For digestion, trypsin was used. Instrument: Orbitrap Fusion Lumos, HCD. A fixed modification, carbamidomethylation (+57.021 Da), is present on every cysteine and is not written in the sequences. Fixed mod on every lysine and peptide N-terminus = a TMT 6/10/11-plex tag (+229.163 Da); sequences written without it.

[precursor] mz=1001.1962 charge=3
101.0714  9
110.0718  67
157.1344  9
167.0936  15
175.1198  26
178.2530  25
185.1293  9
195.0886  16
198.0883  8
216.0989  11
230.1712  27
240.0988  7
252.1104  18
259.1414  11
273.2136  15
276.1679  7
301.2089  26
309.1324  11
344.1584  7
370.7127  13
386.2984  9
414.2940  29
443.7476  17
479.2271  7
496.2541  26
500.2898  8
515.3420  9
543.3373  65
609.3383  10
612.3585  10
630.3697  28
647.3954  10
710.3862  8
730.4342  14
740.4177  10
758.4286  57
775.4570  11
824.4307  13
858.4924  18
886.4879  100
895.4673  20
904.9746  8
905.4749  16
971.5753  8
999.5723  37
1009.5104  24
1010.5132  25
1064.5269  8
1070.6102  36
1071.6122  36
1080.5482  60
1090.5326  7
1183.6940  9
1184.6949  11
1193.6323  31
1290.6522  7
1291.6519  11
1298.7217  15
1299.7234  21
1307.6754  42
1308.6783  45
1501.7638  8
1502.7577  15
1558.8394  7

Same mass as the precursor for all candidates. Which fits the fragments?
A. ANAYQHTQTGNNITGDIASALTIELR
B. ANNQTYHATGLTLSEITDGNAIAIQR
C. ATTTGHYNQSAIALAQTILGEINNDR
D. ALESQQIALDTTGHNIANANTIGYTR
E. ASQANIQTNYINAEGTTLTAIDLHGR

It's D: ALESQQIALDTTGHNIANANTIGYTR.

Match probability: 99%
Assigned peaks: 175.1198 [y1]; 276.1679 [y2]; 496.2541 [y4]; 609.3383 [y5]; 710.3862 [y6]; 824.4307 [y7]; 895.4673 [y8]; 1009.5104 [y9]; 1080.5482 [y10]; 1193.6323 [y11]; 1307.6754 [y12]; 1501.7638 [y14]; 301.2089 [b1]; 414.2940 [b2]; 543.3373 [b3]; 630.3697 [b4]; 758.4286 [b5]; 886.4879 [b6]; 999.5723 [b7]; 1070.6102 [b8]; 1183.6940 [b9]; 1298.7217 [b10]; 904.9746 [b15 2+]; 259.1414 [y2-NH3]; 479.2271 [y4-NH3]; 1290.6522 [y12-NH3]; 612.3585 [b4-H2O]; 740.4177 [b5-H2O]; 273.2136 [a1]; 386.2984 [a2]; 515.3420 [a3]; 730.4342 [a5]; 858.4924 [a6]; 971.5753 [a7]; 157.1344 [int(IA-CO)]; 167.0936 [int(GH-CO)]; 185.1293 [int(IA)]; 195.0886 [int(GH)]; 198.0883 [int(SQ-H2O)]; 216.0989 [int(SQ)]; 252.1104 [int(HN)]; 309.1324 [int(GHN)]; 344.1584 [int(SQQ)]; 101.0714 [immonium Q]; 110.0718 [immonium H]; 230.1712 [intact tag]; 905.4749 [b15 2+ isotope]; 1010.5132 [y9 isotope]; 1071.6122 [b8 isotope]; 1184.6949 [b9 isotope]; 1299.7234 [b10 isotope]; 1308.6783 [y12 isotope]